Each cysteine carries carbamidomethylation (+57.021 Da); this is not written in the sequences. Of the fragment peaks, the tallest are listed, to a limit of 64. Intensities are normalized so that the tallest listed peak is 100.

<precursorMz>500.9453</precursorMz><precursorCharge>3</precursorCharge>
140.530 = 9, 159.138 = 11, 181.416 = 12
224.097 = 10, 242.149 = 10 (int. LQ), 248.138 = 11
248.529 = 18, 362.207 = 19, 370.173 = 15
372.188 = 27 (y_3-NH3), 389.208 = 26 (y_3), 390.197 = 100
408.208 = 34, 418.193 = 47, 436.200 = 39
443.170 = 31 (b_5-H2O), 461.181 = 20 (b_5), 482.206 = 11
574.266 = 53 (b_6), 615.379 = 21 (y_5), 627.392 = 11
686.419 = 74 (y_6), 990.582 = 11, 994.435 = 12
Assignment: TCAGAILQALINQK
Posterior probability: 0.90
Mods: only the fixed ones | Precursor mass error: +0.7 ppm | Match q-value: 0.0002 | Protein: Myosin-1 (myo-1, P02567) | Precursor neutral mass: 1499.814 Da | Order not fixed by the main ion series: T1-A5, L7-Q8, N12-K14

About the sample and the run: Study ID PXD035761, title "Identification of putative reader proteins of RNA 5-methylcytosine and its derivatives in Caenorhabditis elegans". Organism: Caenorhabditis elegans. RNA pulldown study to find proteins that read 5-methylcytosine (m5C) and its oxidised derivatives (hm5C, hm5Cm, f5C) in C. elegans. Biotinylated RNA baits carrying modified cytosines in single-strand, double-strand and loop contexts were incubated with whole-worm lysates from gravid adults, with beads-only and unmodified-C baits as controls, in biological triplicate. Sample details: material: whole worm lysate, RNA bait pulldown; time: gravid adult; medium: NGM plates with E. coli HB101. The protease used was trypsin. Note that the instrument was Q Exactive. Charge deconvolution was applied to those fragments whose charge was readable.